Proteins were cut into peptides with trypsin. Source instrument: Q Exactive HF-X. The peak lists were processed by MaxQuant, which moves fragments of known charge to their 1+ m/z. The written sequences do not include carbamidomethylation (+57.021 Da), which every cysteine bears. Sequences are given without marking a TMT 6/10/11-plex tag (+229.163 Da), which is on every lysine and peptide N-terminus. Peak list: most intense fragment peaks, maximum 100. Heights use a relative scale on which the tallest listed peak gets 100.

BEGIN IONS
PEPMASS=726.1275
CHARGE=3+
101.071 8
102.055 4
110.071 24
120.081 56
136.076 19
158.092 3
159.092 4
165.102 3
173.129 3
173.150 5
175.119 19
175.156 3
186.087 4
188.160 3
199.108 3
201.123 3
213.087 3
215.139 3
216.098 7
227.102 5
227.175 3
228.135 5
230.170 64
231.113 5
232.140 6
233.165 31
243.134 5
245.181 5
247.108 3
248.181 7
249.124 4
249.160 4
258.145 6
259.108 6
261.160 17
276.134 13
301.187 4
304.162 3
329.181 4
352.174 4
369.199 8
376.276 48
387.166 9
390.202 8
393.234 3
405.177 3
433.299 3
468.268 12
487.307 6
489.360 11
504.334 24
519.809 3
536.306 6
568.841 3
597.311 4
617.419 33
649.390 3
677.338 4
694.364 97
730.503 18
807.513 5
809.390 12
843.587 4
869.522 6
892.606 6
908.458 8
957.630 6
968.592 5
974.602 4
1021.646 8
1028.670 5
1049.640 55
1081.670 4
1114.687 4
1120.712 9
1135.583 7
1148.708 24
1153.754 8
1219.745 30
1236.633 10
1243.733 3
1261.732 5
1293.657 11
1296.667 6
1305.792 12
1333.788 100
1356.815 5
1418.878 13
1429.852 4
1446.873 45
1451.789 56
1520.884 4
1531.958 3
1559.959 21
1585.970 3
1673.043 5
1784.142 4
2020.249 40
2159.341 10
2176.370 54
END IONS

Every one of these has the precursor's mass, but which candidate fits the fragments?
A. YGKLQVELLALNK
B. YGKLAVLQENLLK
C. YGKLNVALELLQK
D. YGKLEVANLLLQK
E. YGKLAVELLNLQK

Candidate D, YGKLEVANLLLQK. Looking at matched b and y ions, we get 4 for A, 7 for B, 10 for C, 17 for D and 10 for E.

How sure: near certain
Fragment annotation: 1333.79 is b8, 230.17 is intact tag, 1049.64 is b5, 2176.37 is prec, 376.28 is y1, 1446.87 is b9, 617.42 is y3, 1219.75 is b7, 504.33 is y2, 1148.71 is b6, 1559.96 is b10, 136.08 is imm Y, 730.50 is y4, 1418.88 is a9, 1305.79 is a8, 1120.71 is a6, 1021.65 is a5, 101.07 is imm Q, 957.63 is y6, 487.31 is y2-NH3, 1028.67 is y7, 807.51 is b3, 1673.04 is b11, 843.59 is y5, 1784.14 is y12, 1429.85 is b9-NH3, 102.06 is imm E, 393.23 is b1, 1531.96 is a10